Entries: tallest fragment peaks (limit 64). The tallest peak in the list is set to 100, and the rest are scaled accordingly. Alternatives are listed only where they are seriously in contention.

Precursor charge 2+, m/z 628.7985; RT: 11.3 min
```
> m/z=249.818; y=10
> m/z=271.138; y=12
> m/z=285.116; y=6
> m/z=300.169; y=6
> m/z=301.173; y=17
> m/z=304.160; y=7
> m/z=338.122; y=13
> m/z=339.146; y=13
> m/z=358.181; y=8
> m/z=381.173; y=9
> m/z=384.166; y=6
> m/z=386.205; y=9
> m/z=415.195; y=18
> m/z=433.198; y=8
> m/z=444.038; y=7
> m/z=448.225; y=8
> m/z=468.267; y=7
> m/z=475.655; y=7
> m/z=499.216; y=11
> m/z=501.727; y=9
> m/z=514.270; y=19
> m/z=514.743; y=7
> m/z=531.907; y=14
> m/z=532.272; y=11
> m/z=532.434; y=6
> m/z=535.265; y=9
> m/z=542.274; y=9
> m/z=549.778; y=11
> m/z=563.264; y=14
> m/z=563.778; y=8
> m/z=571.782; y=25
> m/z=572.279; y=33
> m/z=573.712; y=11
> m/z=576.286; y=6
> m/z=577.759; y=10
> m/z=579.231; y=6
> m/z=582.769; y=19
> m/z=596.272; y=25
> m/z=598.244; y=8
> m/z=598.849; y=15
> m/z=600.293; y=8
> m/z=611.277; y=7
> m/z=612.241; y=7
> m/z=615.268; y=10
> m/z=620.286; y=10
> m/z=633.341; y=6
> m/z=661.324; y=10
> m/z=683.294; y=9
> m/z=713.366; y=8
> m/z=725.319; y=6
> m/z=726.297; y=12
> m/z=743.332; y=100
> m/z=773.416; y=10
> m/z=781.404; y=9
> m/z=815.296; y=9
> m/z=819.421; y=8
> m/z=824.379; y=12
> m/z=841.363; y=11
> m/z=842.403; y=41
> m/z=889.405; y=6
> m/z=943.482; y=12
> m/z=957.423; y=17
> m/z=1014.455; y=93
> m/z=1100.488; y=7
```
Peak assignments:
y2	304.16
y3	433.20
y4	596.27
y5	743.33
y6	842.40
y7	957.42
y8	1014.46
y9^2+	571.78
y10^2+	600.29
b4	300.17
b5	415.20
b6	514.27
b7	661.32
b8	824.38
y4-17	579.23
y5-18	725.32
y5-17	726.30
y8-17^2+	499.22
y9-17^2+	563.26
p-17^2+	620.29
y9^2+ iso1	572.28
Peptide candidates:
#1 GGKGDVFYEER (prob. 0.99)
Chemical formula: C55H81N15O19
Theoretical neutral mass: 1255.5833 Da
Explained intensity: 54%
Bonds covered: 9 of 10
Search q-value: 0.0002
Measured neutral mass: 1255.582 Da

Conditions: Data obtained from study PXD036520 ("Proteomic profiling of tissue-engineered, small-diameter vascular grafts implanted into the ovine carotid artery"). Sample species: Ovis aries. Proteomic profiling of biodegradable small-diameter tissue-engineered vascular grafts explanted from the sheep carotid artery after long-term implantation, to find molecular signatures of graft remodelling or failure. Grafts are compared with intact contralateral carotid arteries from the same animals. Enzymatic digestion was performed using trypsin. For these measurements the instrument was timsTOF Pro.